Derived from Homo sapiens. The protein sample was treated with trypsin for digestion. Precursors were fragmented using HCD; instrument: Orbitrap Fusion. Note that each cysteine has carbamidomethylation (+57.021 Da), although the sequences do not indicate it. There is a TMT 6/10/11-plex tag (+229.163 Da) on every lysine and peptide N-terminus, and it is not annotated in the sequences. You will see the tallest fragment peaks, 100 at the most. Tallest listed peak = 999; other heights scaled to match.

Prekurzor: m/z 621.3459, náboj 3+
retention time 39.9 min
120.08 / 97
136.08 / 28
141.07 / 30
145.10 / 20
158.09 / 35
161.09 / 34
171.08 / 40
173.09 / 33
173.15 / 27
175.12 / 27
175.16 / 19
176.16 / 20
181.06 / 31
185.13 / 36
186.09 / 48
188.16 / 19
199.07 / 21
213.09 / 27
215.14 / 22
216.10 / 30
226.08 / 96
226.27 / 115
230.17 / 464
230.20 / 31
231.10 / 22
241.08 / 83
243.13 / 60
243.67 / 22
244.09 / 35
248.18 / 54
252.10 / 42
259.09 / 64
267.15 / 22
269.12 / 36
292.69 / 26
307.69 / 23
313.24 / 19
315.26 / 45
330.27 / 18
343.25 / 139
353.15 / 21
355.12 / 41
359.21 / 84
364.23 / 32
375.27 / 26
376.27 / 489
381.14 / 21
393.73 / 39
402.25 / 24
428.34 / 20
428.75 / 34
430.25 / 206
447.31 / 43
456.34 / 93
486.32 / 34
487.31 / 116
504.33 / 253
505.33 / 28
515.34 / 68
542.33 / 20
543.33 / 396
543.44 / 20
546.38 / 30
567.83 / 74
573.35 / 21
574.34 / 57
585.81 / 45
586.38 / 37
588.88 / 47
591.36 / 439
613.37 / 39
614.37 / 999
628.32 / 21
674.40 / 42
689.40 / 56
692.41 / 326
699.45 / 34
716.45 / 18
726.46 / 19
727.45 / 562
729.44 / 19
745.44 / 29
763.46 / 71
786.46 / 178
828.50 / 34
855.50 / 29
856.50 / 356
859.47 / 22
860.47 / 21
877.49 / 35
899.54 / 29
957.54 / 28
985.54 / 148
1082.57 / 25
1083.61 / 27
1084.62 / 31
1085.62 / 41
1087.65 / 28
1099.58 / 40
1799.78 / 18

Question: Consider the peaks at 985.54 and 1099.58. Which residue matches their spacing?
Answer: The gap amounts to 114.04; the matching residue is asparagine (N) at residue mass 114.04.

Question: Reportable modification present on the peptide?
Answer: No, none.

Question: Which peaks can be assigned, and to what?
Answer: 145.10 (internal AT-CO), 158.09 (internal NA-CO), 173.09 (internal AT), 185.13 (internal AL), 186.09 (internal NA), 215.14 (internal LE-CO), 216.10 (internal SQ), 226.08 (internal EN-H2O), 230.17 (tag ion), 231.10 (internal EE-CO), 241.08 (internal EE-H2O), 243.13 (internal LE), 244.09 (internal EN), 259.09 (internal EE), 359.21 (b1), 376.27 (y1), 402.25 (a2), 430.25 (b2), 486.32 (y2-H2O), 487.31 (y2-NH3), 504.33 (y2), 515.34 (a3), 543.33 (b3), 573.35 (y3-H2O), 574.34 (y3-NH3), 586.38 (a4), 591.36 (y3), 614.37 (b4), 674.40 (y4-H2O), 692.41 (y4), 699.45 (a5), 727.45 (b5), 745.44 (y5-H2O), 828.50 (a6), 856.50 (b6), 859.47 (y6-H2O), 860.47 (y6-NH3), 877.49 (y6), 957.54 (a7), 985.54 (b7), 1099.58 (b8)

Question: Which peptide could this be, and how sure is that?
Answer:
  EALALEENATSQK - 0.99

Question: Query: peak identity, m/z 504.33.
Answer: The identity of the m/z 504.33 peak is y2: the last 2 residues (QK), charge 1+.